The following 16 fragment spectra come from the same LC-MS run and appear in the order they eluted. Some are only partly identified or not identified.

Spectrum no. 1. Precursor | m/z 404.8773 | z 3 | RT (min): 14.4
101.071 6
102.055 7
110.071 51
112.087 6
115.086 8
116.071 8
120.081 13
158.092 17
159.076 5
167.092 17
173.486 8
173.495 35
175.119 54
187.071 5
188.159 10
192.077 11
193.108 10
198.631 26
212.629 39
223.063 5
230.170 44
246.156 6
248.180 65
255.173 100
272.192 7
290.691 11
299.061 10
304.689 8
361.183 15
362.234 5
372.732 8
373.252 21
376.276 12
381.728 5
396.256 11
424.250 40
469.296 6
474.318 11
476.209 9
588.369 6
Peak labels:
* 175.119 = y1
* 110.071 = imm. H
* 230.170 = intact tag
* 424.250 = b1
* 212.629 = b1^2
* 158.092 = y1-17
* 361.183 = y3
* 396.256 = a1
* 476.209 = y4
* 304.689 = b3^2
* 102.055 = imm. E
* 112.087 = imm. R-17
Best hit: (+229.16)-H(+57.02)IAEDADR
P(correct): 0.90
Runners-up: n/a
Mass error: +0.3 ppm
Matched intensity: 41%
Cleavages seen: 5 of 7

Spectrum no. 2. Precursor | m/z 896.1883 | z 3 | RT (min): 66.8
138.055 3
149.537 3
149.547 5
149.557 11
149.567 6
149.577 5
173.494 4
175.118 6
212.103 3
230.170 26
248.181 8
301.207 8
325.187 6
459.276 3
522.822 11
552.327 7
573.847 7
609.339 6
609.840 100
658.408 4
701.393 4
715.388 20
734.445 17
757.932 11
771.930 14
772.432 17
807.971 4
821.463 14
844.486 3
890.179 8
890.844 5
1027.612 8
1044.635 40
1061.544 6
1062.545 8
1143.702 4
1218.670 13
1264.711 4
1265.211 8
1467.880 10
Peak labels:
* 609.840 = b8^2
* 1044.635 = y7
* 230.170 = intact tag
* 715.388 = b10^2
* 734.445 = y11^2
* 772.432 = b11^2 isotope
* 821.463 = b12^2
* 771.930 = b11^2
* 1218.670 = b8
* 522.822 = y7^2
* 1467.880 = y11
* 890.179 = precursor-17^3
* 301.207 = b1
* 1027.612 = y7-17
* 552.327 = b7^2
* 175.118 = y1
* 325.187 = internal-PNL
* 1143.702 = y8
* 459.276 = b3
* 212.103 = internal-PN
Best hit: (+229.16)-AASGTK(+229.16)EDPNLVPSITNK(+229.16)R isolated at M+1
P(correct): 0.90
Runners-up: n/a
Matched intensity: 74%
Cleavages seen: 8 of 18
Organism: Sus scrofa

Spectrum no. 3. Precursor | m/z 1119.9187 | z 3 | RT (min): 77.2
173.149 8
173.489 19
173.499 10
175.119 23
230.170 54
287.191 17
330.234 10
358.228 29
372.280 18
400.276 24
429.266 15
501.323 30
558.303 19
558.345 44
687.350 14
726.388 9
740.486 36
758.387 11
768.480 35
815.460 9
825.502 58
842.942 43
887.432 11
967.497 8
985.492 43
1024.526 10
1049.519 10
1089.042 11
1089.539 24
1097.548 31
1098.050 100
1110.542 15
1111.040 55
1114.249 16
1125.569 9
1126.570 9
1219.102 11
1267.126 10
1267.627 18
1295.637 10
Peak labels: no ion series assigned
Best hit: no reliable match

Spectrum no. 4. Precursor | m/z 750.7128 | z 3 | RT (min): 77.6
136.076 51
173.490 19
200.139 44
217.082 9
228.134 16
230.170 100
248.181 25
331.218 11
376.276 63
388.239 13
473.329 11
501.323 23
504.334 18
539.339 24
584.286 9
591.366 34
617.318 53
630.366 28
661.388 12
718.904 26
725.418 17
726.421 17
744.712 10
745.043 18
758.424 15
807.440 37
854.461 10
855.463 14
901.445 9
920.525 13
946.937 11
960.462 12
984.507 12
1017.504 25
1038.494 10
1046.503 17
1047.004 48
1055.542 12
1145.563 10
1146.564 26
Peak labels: no ion series assigned
Best hit: unassigned

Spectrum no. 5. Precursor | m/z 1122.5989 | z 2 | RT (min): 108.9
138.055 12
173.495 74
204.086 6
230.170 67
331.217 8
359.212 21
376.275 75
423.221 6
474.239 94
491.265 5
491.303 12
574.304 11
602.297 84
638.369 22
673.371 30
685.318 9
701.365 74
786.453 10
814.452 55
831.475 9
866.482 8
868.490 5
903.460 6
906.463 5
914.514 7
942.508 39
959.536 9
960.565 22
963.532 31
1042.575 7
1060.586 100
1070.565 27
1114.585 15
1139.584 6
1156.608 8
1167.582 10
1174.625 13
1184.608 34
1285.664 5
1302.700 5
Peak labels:
* 1060.586 = y6
* 474.239 = b2
* 602.297 = b3
* 376.275 = y1
* 701.365 = b4
* 230.170 = intact tag
* 814.452 = b5
* 942.508 = b6
* 1184.608 = b8
* 963.532 = y5
* 673.371 = a4
* 1070.565 = b7
* 638.369 = y3
* 359.212 = b1
* 1174.625 = y7
* 491.303 = y2
* 574.304 = a3
* 1167.582 = b8-17
* 786.453 = a5
* 685.318 = internal-PPK(+100.02)FD
* 331.217 = a1
* 866.482 = y4
* 1156.608 = y7-18
* 1042.575 = y6-18
* 914.514 = a6
* 423.221 = internal-PPK(+100.02)
* 1285.664 = y8-17
Best hit: (+229.16)-EDQVLQQNPPK(+100.02)FDK(+229.16)
P(correct): 0.90
Runners-up: n/a
Mass error: -0.3 ppm
Matched intensity: 83%
Cleavages seen: 13 of 13

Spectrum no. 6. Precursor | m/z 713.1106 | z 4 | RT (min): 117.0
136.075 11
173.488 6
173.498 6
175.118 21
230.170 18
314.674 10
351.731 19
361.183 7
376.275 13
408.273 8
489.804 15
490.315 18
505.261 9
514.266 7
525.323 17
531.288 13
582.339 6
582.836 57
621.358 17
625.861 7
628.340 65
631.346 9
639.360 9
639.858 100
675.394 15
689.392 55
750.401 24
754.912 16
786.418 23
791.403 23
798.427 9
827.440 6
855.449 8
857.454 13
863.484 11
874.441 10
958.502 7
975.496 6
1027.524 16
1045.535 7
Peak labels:
* 639.858 = b7^2
* 628.340 = y6
* 582.836 = b6^2
* 689.392 = b8^2
* 791.403 = y7
* 175.118 = y1
* 351.731 = b2^2
* 230.170 = intact tag
* 525.323 = b5^2
* 754.912 = b9^2
* 489.804 = b4^2
* 531.288 = y5
* 136.075 = imm. Y
* 874.441 = y8-64
* 314.674 = y6^2
* 798.427 = b10^2
* 631.346 = b7-17^2
* 855.449 = b12^2
* 408.273 = b3^2
* 361.183 = y3
* 514.266 = y5-17
Best hit: (+229.16)-K(+229.16)DLYAN(+0.98)NVMSGGTTM(+15.99)YPGIADR
P(correct): 0.80
Runners-up: (+229.16)-K(+229.16)DLYANN(+0.98)VMSGGTTM(+15.99)YPGIADR [0.15]
The fragments leave the site open.

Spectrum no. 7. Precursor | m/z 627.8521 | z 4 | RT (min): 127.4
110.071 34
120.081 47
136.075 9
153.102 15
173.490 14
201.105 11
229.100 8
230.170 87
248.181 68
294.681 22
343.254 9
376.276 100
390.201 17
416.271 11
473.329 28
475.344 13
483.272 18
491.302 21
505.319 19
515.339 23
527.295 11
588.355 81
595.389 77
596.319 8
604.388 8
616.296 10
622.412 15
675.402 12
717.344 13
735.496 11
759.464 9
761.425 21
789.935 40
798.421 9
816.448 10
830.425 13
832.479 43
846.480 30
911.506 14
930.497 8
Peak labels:
* 376.276 = y1
* 230.170 = intact tag
* 588.355 = y3
* 789.935 = b13^2
* 110.071 = imm. H
* 515.339 = b3
* 294.681 = y3^2
* 491.302 = y2
* 761.425 = b12^2
* 483.272 = b7-18^2
* 201.105 = internal-PM-28
* 416.271 = b2
* 816.448 = y5
* 759.464 = b5
* 229.100 = internal-PM
Best hit: (+229.16)-SVVLMSHLGRPDGIPMPDK(+229.16) isolated at M+1
P(correct): 0.99
Runners-up: n/a
Matched intensity: 49%
Cleavages seen: 9 of 18

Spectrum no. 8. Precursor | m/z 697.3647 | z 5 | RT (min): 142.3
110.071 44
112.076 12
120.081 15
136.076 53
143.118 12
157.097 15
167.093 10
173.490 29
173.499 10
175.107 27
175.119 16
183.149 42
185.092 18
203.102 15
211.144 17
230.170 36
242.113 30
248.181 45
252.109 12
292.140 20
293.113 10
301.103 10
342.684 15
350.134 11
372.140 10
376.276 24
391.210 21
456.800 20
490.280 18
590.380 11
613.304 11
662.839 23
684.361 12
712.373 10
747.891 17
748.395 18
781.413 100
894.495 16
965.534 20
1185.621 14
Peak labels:
* 781.413 = y6
* 136.076 = imm. Y
* 110.071 = imm. H
* 230.170 = intact tag
* 391.210 = y6^2
* 965.534 = y8
* 490.280 = y4
* 175.119 = y1
* 894.495 = y7
* 342.684 = y5^2
* 1185.621 = y10
* 684.361 = y5
* 350.134 = internal-YEG
Best hit: (+229.16)-TTGIVLDSGDGVTHNVPIYEGYALPH(+57.02)AIMR
P(correct): 0.40
Runners-up: n/a

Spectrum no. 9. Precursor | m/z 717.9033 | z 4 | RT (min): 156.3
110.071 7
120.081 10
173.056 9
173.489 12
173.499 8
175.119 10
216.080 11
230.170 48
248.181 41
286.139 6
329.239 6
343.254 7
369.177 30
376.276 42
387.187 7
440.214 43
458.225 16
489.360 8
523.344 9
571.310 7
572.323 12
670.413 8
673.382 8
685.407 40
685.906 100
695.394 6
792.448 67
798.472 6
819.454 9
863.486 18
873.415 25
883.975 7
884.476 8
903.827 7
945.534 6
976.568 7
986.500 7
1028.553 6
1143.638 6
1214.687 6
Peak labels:
* 230.170 = intact tag
* 376.276 = y1
* 884.476 = y12^2
* 489.360 = y2
* 673.382 = b8^2
Best hit: (+229.16)-K(+229.16)QEAAIMDYNRDIEEILK(+229.16) isolated at M+2
P(correct): 0.50
Runners-up: n/a

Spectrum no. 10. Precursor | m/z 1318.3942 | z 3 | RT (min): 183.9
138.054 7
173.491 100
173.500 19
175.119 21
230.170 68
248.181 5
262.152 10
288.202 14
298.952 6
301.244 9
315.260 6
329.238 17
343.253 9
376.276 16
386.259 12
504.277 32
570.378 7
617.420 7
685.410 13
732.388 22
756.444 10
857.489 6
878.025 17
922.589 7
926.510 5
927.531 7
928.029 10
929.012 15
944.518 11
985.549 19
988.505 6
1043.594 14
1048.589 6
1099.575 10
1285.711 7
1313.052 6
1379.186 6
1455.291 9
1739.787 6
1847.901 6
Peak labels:
* 230.170 = intact tag
* 504.277 = y4
* 732.388 = y6
* 175.119 = y1
* 329.238 = b1
* 878.025 = b14^2
* 929.012 = y14^2
* 1043.594 = b9
* 288.202 = y2
* 685.410 = b5
* 386.259 = b2
* 944.518 = b8
* 756.444 = b6
* 1099.575 = y17^2
* 301.244 = a1
* 1455.291 = y22^2
* 1048.589 = b17^2
* 857.489 = b7
* 926.510 = b8-18
Best hit: (+229.16)-VGLGEATSVPGTVK(+229.16)PEDK(+229.16)LEAPELDLDSELR isolated at M+1
P(correct): 0.90
Runners-up: n/a
Matched intensity: 54%
Cleavages seen: 13 of 30

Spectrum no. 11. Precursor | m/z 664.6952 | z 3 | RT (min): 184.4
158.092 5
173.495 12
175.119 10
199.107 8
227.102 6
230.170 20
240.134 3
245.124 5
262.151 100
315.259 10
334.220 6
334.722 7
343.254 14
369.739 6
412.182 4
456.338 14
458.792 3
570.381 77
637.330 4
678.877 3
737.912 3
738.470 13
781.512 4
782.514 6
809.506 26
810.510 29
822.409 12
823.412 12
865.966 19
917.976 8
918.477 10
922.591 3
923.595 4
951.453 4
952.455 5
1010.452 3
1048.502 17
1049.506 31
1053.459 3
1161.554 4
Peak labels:
* 262.151 = y2
* 570.381 = b3
* 809.506 = b6
* 230.170 = intact tag
* 343.254 = b1
* 456.338 = b2
* 738.470 = b5
* 823.412 = y7 isotope
* 822.409 = y7
* 175.119 = y1
* 315.259 = a1
* 245.124 = y2-17
* 158.092 = y1-17
* 637.330 = y5
* 781.512 = a6
* 1053.459 = y9-17
* 240.134 = internal-PAA
* 922.591 = b7
Best hit: (+229.16)-ILNPAAIPEGQFIDSR, carrying a sodium ion in place of a proton (+21.982 Da) at an undetermined site
P(correct): 0.90
Runners-up: n/a

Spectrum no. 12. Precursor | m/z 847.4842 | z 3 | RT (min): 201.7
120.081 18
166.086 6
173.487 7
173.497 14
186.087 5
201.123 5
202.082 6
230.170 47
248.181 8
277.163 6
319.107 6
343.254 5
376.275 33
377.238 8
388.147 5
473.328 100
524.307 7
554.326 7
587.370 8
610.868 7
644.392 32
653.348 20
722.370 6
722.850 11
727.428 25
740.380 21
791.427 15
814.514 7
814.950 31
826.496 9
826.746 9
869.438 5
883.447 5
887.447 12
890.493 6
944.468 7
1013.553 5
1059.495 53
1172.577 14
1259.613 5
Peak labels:
* 230.170 = intact tag
* 376.275 = y1
* 120.081 = imm. F
* 554.326 = b5^2
* 610.868 = b6^2
* 343.254 = b1
* 883.447 = y5
Best hit: (+229.16)-LDK(+229.16)EYLPIGGLAEFC(+57.02)K(+229.16)
P(correct): 0.75
Runners-up: n/a

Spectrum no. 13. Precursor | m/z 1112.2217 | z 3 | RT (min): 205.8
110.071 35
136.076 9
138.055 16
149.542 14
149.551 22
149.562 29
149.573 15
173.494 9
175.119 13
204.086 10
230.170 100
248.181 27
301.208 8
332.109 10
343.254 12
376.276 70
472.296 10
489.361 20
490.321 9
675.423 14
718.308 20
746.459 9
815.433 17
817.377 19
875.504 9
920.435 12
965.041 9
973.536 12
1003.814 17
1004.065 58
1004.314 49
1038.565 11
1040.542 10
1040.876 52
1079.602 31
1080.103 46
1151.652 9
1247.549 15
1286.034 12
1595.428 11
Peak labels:
* 230.170 = intact tag
* 376.276 = y1
* 110.071 = imm. H
* 489.361 = y2
* 718.308 = b4
* 817.377 = b5
* 1247.549 = b9
* 675.423 = y4
* 1038.565 = y7
* 332.109 = internal-SED
* 136.076 = imm. Y
* 746.459 = y5
* 1151.652 = y8
* 875.504 = y6
Best hit: (+229.16)-EEDDVVSEDLVHQDVQDLYEAGELK(+229.16) isolated at M+2
P(correct): 0.90
Runners-up: n/a
Matched intensity: 40%
Cleavages seen: 10 of 24

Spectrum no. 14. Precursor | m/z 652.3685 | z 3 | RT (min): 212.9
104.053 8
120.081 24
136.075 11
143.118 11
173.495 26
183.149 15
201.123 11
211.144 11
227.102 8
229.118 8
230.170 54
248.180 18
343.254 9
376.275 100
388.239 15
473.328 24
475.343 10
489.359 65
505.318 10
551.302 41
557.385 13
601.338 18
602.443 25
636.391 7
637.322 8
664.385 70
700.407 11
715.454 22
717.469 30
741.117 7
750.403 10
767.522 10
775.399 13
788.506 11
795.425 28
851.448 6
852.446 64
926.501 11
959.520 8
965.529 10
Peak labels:
* 376.275 = y1
* 664.385 = b4
* 489.359 = y2
* 852.446 = b6
* 230.170 = intact tag
* 551.302 = b3
* 717.469 = y4
* 795.425 = b5
* 602.443 = y3
* 388.239 = b2
* 136.075 = imm. Y
* 788.506 = y5
* 201.123 = internal-LN(+0.98)-28
* 965.529 = b7
* 229.118 = internal-LN(+0.98)
* 104.053 = imm. M
* 636.391 = a4
Best hit: (+229.16)-SAYLMGLN(+0.98)SADLLK(+229.16)
P(correct): 0.95
Runners-up: n/a
Mass error: -0.7 ppm
Matched intensity: 65%
Cleavages seen: 11 of 13

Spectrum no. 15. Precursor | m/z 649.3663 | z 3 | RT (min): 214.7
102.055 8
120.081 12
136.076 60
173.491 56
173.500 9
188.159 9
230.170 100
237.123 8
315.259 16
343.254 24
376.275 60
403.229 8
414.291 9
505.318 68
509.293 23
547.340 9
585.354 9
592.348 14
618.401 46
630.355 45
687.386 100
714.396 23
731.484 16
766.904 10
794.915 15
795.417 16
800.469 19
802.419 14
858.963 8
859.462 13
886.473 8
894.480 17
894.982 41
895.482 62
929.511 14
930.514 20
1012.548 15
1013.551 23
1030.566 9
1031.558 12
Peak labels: no ion series assigned
Best hit: unassigned

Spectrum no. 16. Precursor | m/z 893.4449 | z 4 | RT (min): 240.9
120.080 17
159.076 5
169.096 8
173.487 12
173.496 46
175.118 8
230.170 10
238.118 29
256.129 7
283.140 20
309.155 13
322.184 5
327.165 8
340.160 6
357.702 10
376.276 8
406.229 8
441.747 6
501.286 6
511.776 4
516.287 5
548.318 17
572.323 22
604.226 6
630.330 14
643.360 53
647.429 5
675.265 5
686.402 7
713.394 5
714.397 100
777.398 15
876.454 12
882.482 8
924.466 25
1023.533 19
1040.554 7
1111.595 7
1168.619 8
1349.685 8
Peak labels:
* 714.397 = b6
* 643.360 = b5
* 238.118 = internal-PAS-18
* 924.466 = y8
* 572.323 = b4
* 283.140 = internal-PGQ
* 1023.533 = y9
* 120.080 = imm. F
* 777.398 = y7
* 630.330 = y6
* 309.155 = internal-PTQ-18
* 230.170 = intact tag
* 175.118 = y1
* 882.482 = b8
* 327.165 = internal-PTQ
* 1349.685 = y12
* 1168.619 = b12
* 169.096 = internal-AP
* 686.402 = a6
* 256.129 = internal-PAS
* 1111.595 = b11
* 1040.554 = b10
* 501.286 = b3
* 340.160 = internal-GPGQ
* 516.287 = y5
* 159.076 = internal-AS
Best hit: (+229.16)-AEAAAAPASAAGPGQMSFTFASPTQVFFNGANVR
P(correct): 0.90
Runners-up: n/a
Mass error: -1.7 ppm
Matched intensity: 74%
Cleavages seen: 15 of 33
Peptide ends: one end was not made by the enzyme

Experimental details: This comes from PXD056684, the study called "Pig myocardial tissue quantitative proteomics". The sample originates from Sus scrofa domesticus. The sample: strain: Large White; material: myocardial tissue. Digest: trypsin. Precursors were fragmented using HCD; instrument: Orbitrap Fusion.